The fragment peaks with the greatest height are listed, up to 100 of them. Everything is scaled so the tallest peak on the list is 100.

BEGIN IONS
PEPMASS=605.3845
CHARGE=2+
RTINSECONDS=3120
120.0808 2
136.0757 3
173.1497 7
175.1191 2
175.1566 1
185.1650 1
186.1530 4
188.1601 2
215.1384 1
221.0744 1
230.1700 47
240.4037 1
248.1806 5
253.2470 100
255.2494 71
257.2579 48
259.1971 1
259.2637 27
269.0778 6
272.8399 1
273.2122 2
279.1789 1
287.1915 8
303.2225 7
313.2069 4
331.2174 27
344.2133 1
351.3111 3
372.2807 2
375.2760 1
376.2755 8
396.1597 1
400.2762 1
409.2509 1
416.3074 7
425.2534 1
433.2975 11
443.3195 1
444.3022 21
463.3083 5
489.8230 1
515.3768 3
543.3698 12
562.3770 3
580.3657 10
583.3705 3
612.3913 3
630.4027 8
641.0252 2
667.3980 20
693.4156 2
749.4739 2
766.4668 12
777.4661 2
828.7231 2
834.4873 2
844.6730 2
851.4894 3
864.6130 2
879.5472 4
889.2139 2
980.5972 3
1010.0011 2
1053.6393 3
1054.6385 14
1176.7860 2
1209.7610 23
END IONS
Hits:
1. [TMT6plex]-TIVSFGK[TMT6plex], 0.98
Modified residues: a TMT 6/10/11-plex tag on the N-terminus and a TMT 6/10/11-plex tag on K7
Calculated mass: 1208.7535 Da
Intensity explained: 39%
Bonds covered: 6 of 6
Precursor neutral mass: 1208.754 Da
Residues the ladder does not order: none
Matched peaks:
* 230.17 = whole tag
* 331.22 = b1
* 1209.76 = p
* 444.30 = b2
* 667.40 = y4
* 543.37 = b3
* 766.47 = y5
* 433.30 = y2
* 580.37 = y3
* 376.28 = y1
* 630.40 = b4
* 416.31 = a2
* 303.22 = a1
* 879.55 = y6
* 612.39 = b4-18
* 515.38 = a3
* 749.47 = a5
* 834.49 = b6
* 777.47 = b5
* 120.08 = Imm-F

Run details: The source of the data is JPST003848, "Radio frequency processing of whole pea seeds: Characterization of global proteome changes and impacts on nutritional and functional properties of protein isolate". The sample was sourced from Lathyrus oleraceus subsp. oleraceus. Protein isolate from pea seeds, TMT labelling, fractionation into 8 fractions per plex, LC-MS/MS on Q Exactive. Sample details: material: seed protein isolate. Proteolysis: trypsin. The spectra were recorded on Q Exactive.